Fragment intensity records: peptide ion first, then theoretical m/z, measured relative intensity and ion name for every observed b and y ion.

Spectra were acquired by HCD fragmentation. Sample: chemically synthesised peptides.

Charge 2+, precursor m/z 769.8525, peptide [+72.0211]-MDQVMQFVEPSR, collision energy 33
175.1190 100 y1+
262.1510 5 y2+
359.2037 16 y3+
488.2463 12 y4+
587.3148 7 y5+
734.3832 6 y6+
862.4418 6 y7+
993.4822 15 y8+
1092.5507 9 y9+
1335.6361 6 y11+

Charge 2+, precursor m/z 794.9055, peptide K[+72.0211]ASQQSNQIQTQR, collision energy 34
175.1190 34 y1+
272.1605 46 b2+
303.1775 16 y2+
359.1925 41 b3+
404.2252 41 y3+
487.2511 9 b4+
532.2838 60 y4+
615.3097 9 b5+
645.3679 37 y5+
659.3289 6 y11++
702.3417 4 b6+
773.4265 25 y6+
816.3846 6 b7+
887.4694 32 y7+
944.4432 5 b8+
974.5014 100 y8+
1102.5599 66 y9+
1230.6185 27 y10+
1317.6505 79 y11+
1388.6876 19 y12+

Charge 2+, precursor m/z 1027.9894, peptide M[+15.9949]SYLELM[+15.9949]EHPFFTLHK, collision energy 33
147.1128 13 y1+
235.0747 67 b2+
284.1717 62 y2+
398.1380 100 b3+
498.3035 21 y4+
511.2221 15 b4+
640.2647 14 b5+
645.3719 17 y5+
889.4930 94 y7+
1026.5520 18 y8+
1302.6300 15 y10+

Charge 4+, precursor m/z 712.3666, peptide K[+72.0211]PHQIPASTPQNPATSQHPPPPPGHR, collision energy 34
175.1190 17 y1+
282.1505 3 b4++
298.1761 5 b2+
330.6824 9 y6++
338.6925 3 b5++
379.2088 25 y7++
427.7352 22 y8++
460.2373 4 y13+++
466.2521 7 y4+
466.2534 7 b8++
563.2936 17 b4+
563.3049 17 y5+
605.6397 12 y17+++
654.3338 6 y12++
660.3576 19 y6+
668.3329 4 y19+++
676.3777 40 b5+
738.3787 52 y14++
757.4104 26 y7+
795.4002 22 y15++
844.4676 9 b7+
854.4631 100 y8+
859.4295 5 y16++
907.9559 34 y17++
931.4996 5 b8+
958.4797 5 y18++
991.5220 8 y9+
1032.5472 15 b9+

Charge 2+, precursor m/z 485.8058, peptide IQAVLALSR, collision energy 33
175.1190 14 y1+
242.1499 28 b2+
262.1510 4 y2+
313.1870 14 b3+
375.2350 7 y3+
412.2554 1 b4+
446.2722 18 y4+
559.3562 28 y5+
658.4246 23 y6+
729.4617 100 y7+
857.5203 12 y8+

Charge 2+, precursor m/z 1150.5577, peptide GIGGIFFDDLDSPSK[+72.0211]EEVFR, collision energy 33
171.1128 15 b2+
175.1190 88 y1+
228.1343 35 b3+
285.1557 58 b4+
322.1874 19 y2+
398.2398 21 b5+
421.2558 18 y3+
550.2984 17 y4+
1063.5419 56 y8+
1150.5739 100 y9+
1265.6008 57 y10+

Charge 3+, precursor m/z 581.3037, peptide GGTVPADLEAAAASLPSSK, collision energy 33
115.0502 3 b2+
147.1128 28 y1+
216.0979 33 b3+
234.1448 15 y2+
315.1663 22 b4+
321.1768 8 y3+
418.2296 100 y4+
531.3137 13 y5+
598.2831 7 b7+
618.3457 40 y6+
689.3828 48 y7+
714.3724 9 y15++
760.4199 35 y8+
831.4570 18 y9+
840.4098 8 b9+
902.4942 22 y10+
1031.5367 9 y11+
1259.6478 6 y13+

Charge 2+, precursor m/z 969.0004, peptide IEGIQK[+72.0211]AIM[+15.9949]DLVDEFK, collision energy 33
147.1128 71 y1+
243.1339 65 b2+
294.1812 100 y2+
300.1554 16 b3+
413.2395 52 b4+
423.2238 24 y3+
538.2507 95 y4+
541.2980 55 b5+
637.3192 76 y5+
819.4264 18 y13++
1125.5497 35 y9+

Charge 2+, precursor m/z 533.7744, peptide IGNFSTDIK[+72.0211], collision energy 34
171.1128 23 b2+
285.1557 23 b3+
447.2449 19 y3+
548.2926 22 y4+
635.3246 54 y5+
782.3931 30 y6+
896.4360 24 y7+
953.4575 100 y8+

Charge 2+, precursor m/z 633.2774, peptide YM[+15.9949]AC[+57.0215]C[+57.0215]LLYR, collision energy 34
175.1190 100 y1+
311.1060 94 b2+
338.1823 65 y2+
382.1431 20 b3+
451.2664 48 y3+
564.3504 47 y4+

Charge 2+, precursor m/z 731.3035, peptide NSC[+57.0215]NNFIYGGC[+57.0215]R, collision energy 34
175.1190 35 y1+
202.0822 8 b2+
362.1129 7 b3+
392.1711 6 y3+
449.1925 52 y4+
612.2559 100 y5+
725.3399 56 y6+
872.4083 31 y7+
986.4512 16 y8+
1100.4941 32 y9+
1260.5248 16 y10+